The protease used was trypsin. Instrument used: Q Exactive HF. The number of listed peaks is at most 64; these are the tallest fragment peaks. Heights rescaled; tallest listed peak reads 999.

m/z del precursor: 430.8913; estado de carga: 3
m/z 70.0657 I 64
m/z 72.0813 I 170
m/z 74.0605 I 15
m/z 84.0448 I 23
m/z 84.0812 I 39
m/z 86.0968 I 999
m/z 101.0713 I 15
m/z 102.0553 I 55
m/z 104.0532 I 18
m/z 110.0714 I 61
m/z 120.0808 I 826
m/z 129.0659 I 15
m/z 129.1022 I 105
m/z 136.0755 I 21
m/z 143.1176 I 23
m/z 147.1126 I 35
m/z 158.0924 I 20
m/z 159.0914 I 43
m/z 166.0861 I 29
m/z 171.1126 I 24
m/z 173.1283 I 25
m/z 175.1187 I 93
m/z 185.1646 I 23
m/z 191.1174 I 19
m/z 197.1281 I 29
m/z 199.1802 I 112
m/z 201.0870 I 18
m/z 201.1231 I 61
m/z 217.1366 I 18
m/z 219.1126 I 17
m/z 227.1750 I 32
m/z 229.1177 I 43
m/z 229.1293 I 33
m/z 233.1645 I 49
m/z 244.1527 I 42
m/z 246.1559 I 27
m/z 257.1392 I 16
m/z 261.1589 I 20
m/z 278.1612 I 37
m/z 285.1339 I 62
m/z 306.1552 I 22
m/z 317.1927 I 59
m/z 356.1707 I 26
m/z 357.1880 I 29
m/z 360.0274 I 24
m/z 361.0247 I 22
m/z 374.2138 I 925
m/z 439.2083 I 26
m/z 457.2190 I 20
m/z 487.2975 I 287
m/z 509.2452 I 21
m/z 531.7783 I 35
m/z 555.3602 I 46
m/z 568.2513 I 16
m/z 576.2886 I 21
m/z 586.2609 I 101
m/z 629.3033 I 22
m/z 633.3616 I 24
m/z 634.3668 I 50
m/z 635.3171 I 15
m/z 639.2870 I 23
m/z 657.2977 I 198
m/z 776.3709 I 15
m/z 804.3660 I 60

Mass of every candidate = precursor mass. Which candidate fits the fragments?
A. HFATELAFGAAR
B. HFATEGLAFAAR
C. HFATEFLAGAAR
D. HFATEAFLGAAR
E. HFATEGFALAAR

Answer: D

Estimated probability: 99%
Explained peaks: 175.12 is y1 | 246.16 is y2 | 317.19 is y3 | 374.21 is y4 | 487.30 is y5 | 244.15 is y5 2+ | 634.37 is y6 | 285.13 is b2 | 356.17 is b3 | 457.22 is b4 | 586.26 is b5 | 657.30 is b6 | 804.37 is b7 | 158.09 is y1-NH3 | 229.13 is y2-NH3 | 357.19 is y4-NH3 | 439.21 is b4-H2O | 568.25 is b5-H2O | 639.29 is b6-H2O | 257.14 is a2 | 629.30 is a6 | 776.37 is a7 | 101.07 is internal GA-CO | 129.07 is internal GA | 143.12 is internal LG-CO | 171.11 is internal LG | 191.12 is internal FA-CO | 201.09 is internal EA | 219.11 is internal FA | 233.16 is internal FL-CO | 261.16 is internal FL | 74.06 is imm(T) | 84.04 is imm(E-H2O) | 86.10 is imm(L/I) | 102.06 is imm(E) | 110.07 is imm(H) | 120.08 is imm(F)